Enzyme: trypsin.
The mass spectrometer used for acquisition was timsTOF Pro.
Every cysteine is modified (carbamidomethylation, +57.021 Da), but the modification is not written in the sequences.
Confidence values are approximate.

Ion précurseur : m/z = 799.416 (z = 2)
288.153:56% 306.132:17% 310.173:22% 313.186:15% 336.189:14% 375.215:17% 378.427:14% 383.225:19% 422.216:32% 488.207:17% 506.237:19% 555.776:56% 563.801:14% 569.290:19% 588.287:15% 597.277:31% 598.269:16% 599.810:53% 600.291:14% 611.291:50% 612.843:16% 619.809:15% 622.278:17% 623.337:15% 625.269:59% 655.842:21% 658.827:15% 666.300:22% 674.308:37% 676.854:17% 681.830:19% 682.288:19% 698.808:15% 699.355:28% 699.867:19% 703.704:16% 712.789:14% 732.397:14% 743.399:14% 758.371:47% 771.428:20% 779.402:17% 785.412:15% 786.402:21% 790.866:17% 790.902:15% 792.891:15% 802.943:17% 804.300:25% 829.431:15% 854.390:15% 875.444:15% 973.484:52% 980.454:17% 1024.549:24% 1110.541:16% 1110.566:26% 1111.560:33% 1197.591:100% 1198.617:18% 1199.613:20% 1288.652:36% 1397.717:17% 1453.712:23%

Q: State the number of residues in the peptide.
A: 13 residues in total.

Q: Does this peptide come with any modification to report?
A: Nope.

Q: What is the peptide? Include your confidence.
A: SLSLPWRPSTYYK, very strong, 99%

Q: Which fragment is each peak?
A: 288.153: b3 | 310.173: y2 | 383.225: b4-H2O | 655.842: y10^2 | 699.355: y11^2 | 758.371: y6 | 790.902: precursor-NH3^2 | 1024.549: b9 | 1197.591: y9 | 1288.652: b11 | 1397.717: y11

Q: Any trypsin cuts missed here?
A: No.